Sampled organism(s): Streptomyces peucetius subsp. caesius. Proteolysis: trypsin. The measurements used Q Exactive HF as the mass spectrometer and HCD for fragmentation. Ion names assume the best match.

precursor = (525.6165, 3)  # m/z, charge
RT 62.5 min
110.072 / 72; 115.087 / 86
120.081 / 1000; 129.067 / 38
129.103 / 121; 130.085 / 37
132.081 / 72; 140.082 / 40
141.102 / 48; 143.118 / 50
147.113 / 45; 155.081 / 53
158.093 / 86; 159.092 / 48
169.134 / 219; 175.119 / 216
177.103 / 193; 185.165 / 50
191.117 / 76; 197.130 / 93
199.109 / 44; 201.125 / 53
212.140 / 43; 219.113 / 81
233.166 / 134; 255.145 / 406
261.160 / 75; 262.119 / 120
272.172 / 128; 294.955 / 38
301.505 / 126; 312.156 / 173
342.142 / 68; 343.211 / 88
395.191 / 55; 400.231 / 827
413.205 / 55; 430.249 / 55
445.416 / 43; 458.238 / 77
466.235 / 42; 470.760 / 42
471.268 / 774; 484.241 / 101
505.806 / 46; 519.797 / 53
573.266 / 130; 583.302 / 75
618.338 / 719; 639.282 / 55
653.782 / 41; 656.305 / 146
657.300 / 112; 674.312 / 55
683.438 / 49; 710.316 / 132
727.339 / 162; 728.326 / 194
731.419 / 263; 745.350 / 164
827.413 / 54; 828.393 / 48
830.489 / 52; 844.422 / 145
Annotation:
120.081: F immonium
129.067: internal AG
155.081: internal GP
158.093: y1-NH3
169.134: internal PV-CO
175.119: y1
177.103: a1
191.117: internal FA-CO
197.130: internal PV
219.113: internal FA
233.166: internal LF-CO
255.145: y2-NH3
261.160: internal LF
262.119: b2
272.172: y2
312.156: internal PVD
343.211: y3
400.231: y4
413.205: internal PVDT
458.238: b4
471.268: y5
484.241: internal PVDTA
573.266: b5
618.338: y6
656.305: b6-H2O
674.312: b6
727.339: b7-H2O
731.419: y7
745.350: b7
830.489: y8
844.422: b8
Potential peptides:
1. [+57.0215]-FGPVDTAVLFAGAPR - likely, 70%
2. another sequence or form - long shot, 30%